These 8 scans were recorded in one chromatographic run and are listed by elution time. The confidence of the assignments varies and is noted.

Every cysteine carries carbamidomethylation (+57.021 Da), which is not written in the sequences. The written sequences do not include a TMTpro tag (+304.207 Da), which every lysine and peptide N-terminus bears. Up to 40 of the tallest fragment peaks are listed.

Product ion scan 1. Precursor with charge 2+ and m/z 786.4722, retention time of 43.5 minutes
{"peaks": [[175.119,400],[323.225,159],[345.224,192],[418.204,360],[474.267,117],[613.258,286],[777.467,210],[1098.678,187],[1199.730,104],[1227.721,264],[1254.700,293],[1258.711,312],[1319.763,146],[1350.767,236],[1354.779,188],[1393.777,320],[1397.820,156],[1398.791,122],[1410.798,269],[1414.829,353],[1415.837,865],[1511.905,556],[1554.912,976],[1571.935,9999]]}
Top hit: KLPEELGR + a sodium ion in place of a proton (+21.982 Da) (site open) (about even)
Labelled peaks: 175.119 (y1), 345.224 (y3), 474.267 (y4), 1098.678 (b4), 1227.721 (b5), 1397.820 (b7), 1199.730 (a5), 777.467 (precursor-H2O 2+), 1571.935 (precursor)

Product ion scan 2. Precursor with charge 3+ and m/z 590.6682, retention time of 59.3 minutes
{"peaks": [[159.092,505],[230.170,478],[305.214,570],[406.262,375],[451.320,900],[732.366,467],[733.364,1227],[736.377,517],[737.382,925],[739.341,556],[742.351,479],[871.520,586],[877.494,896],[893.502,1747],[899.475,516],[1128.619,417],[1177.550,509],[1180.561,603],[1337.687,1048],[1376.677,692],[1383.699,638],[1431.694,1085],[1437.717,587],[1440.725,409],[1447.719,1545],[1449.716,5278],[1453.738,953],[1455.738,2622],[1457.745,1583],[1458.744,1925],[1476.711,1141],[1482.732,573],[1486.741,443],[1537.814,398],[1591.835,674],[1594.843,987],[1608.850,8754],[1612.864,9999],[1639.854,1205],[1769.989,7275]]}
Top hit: TTVGVDGSLYK with a sodium ion in place of a proton (+21.982 Da); the site is not settled (less likely)
Labelled peaks: 451.320 (y1), 871.520 (y5), 406.262 (b1), 899.475 (b6), 1769.989 (precursor), 305.214 (intact tag)

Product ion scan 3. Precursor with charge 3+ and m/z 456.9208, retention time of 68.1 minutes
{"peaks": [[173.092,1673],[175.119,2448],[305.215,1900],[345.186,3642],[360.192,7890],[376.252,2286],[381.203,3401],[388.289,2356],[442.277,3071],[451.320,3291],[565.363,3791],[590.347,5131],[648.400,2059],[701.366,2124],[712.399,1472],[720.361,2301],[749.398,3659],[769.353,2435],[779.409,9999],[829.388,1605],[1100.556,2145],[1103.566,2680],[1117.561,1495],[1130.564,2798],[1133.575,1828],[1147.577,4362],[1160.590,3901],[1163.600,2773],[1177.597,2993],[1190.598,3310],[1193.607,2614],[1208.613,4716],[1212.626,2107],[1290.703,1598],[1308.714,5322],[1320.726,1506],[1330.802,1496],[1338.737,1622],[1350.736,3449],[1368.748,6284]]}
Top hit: unidentified

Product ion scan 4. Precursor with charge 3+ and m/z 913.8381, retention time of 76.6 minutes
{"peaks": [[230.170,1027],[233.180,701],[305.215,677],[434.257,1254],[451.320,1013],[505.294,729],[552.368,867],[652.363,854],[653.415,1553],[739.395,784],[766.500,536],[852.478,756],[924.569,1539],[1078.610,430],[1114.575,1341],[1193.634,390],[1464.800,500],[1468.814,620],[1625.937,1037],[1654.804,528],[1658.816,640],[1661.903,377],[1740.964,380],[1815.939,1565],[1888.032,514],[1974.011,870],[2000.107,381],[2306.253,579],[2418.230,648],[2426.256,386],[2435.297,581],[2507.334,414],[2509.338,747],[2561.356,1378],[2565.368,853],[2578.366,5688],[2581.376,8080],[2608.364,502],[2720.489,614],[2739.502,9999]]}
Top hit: EAFSLFDKDGD(-18.01)GTITTK (highly likely)
Bonds covered: 14 of 16; Order not shown by the fragments: G10-D11, G12-T13
Labelled peaks: 451.320 (y1), 552.368 (y2), 653.415 (y3), 766.500 (y4), 924.569 (y6), 1078.610 (y8), 1193.634 (y9), 1625.937 (y10), 1740.964 (y11), 1888.032 (y12), 2306.253 (y16), 434.257 (b1), 505.294 (b2), 652.363 (b3), 739.395 (b4), 852.478 (b5), 1114.575 (b7), 1661.903 (b9), 1815.939 (b11), 1974.011 (b13), 2739.502 (precursor), 305.215 (intact tag)

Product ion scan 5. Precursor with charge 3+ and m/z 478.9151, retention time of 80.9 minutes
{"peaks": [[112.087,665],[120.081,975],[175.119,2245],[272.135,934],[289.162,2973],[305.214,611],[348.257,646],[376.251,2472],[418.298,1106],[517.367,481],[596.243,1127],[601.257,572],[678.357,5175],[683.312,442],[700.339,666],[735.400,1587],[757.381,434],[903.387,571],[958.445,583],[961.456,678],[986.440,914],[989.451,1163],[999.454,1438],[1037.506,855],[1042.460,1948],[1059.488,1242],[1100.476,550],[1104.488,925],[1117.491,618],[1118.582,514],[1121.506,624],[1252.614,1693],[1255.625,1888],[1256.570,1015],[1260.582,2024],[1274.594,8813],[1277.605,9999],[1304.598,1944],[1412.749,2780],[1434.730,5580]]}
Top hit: APFDLFENR, carrying a sodium ion in place of a proton (+21.982 Da) at an undetermined site (highly likely)
Labelled peaks: 175.119 (y1), 289.162 (y2), 678.357 (y5), 1059.488 (y8), 376.251 (b1), 757.381 (b4), 272.135 (y2-NH3), 1042.460 (y8-NH3), 348.257 (a1), 1434.730 (precursor), 112.087 (immonium R-NH3), 120.081 (immonium F), 305.214 (intact tag)

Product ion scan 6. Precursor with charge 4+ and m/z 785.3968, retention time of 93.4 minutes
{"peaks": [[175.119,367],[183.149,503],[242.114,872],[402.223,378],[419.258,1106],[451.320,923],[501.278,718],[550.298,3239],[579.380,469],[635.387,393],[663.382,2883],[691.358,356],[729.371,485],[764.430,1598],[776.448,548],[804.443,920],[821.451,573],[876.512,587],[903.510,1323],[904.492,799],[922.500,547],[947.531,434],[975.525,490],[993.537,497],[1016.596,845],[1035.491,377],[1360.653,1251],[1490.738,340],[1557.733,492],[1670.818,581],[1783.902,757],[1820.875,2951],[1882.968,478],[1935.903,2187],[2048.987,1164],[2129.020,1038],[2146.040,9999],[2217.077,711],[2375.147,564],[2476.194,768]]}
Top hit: NMITGTAPLDGCILVVAANDGPMPQTR + a sodium ion in place of a proton (+21.982 Da) (site open) (highly likely)
Labelled peaks: 175.119 (y1), 501.278 (y4), 729.371 (y6), 1935.903 (y18), 2048.987 (y19), 2146.040 (y20), 2217.077 (y21), 2375.147 (y23), 2476.194 (y24), 1360.653 (y26 2+), 419.258 (b1), 550.298 (b2), 663.382 (b3), 764.430 (b4), 821.451 (b5), 922.500 (b6), 993.537 (b7), 1557.733 (b12), 1670.818 (b13), 1783.902 (b14), 1882.968 (b15), 2129.020 (y20-NH3), 904.492 (b6-H2O), 975.525 (b7-H2O), 635.387 (a3)

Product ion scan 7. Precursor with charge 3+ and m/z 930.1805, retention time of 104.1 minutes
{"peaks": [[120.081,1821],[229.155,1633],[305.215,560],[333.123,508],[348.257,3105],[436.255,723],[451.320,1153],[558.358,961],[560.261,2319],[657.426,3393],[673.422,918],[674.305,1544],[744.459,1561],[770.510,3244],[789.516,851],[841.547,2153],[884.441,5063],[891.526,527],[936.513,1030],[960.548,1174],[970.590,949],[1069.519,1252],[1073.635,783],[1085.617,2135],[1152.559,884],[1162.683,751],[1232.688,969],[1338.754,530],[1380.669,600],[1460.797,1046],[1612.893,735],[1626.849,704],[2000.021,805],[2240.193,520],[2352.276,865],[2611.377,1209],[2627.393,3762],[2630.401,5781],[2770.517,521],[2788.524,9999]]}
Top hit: MITSAAGIISLLDEEEPQLK and a sodium ion in place of a proton (+21.982 Da), position not fixed by the fragments (about even)
Labelled peaks: 451.320 (y1), 789.516 (y4), 1626.849 (y11), 2240.193 (y18), 436.255 (b1), 936.513 (b7), 1162.683 (b9), 1612.893 (b13), 2000.021 (b16), 2788.524 (precursor), 305.215 (intact tag)

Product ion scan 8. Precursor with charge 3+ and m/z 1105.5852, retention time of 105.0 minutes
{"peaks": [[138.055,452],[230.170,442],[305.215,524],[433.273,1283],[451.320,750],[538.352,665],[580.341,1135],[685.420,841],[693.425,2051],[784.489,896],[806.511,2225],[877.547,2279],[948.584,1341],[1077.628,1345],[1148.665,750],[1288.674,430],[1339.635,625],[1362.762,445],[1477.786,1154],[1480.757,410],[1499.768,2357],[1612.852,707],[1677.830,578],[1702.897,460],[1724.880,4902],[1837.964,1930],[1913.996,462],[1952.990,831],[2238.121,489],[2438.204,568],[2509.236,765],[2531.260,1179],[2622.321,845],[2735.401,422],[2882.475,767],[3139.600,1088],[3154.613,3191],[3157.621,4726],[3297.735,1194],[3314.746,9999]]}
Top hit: QFLLAAEAVDDIPFGITSNSDVFSK with a sodium ion in place of a proton (+21.982 Da) (unlocalised) (highly likely)
Protein match: Protein disulfide-isomerase (P4hb, P04785); Protein's organism: Rattus norvegicus
Labelled peaks: 451.320 (y1), 538.352 (y2), 685.420 (y3), 784.489 (y4), 1288.674 (y9), 1702.897 (y13), 1952.990 (y15), 2238.121 (y18), 2438.204 (y20), 2509.236 (y21), 2622.321 (y22), 2735.401 (y23), 2882.475 (y24), 433.273 (b1), 580.341 (b2), 693.425 (b3), 806.511 (b4), 877.547 (b5), 948.584 (b6), 1077.628 (b7), 1148.665 (b8), 1362.762 (b10), 1499.768 (b11), 1612.852 (b12), 1913.996 (b15), 2531.260 (b21), 3314.746 (precursor), 305.215 (intact tag)

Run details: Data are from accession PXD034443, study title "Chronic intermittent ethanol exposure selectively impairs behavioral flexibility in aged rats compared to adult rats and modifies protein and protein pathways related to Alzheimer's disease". The sample derives from Rattus norvegicus. Sample conditions: material: hippocampus; time: aged (70 weeks old at start); tmt mix: ethanol gavage and water gavage rats; fraction: 6. The protein sample was treated with trypsin for digestion. The mass spectrometer used for acquisition was Q Exactive HF.